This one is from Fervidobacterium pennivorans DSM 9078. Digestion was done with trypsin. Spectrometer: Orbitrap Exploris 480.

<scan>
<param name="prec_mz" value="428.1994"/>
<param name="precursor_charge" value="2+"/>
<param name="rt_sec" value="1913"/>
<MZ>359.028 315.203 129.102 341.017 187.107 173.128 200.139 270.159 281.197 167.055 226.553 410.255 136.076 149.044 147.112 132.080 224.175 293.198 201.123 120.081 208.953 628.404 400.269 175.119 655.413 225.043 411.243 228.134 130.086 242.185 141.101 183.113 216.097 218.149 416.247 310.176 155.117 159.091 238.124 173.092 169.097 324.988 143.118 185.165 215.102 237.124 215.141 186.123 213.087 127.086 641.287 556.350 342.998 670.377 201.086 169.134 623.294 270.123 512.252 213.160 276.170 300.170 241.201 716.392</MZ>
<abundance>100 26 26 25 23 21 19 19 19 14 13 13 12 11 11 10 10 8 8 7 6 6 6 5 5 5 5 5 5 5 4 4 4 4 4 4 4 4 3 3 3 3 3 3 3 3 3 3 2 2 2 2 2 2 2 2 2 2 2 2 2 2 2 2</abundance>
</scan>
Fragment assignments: 147.112 is y1 +K; 310.176 is y2 +Y; 512.252 is y4 +AM; 641.287 is y5 +E; 215.102 is b2 +DV; 129.102 is y1-H2O; 130.086 is y1-NH3; 187.107 is a2; 136.076 is immonium Y
Candidate peptides:
1) DVEAMYK (90%)
Mods: none
Precursor mass error: -0.2 ppm
Backbone bonds with an ion: 4 of 6
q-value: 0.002
Source protein: Cellobiose phosphorylase (Ferpe_0816, H9UBN9)
Protein positions: 646-652
Measured neutral mass: 854.384 Da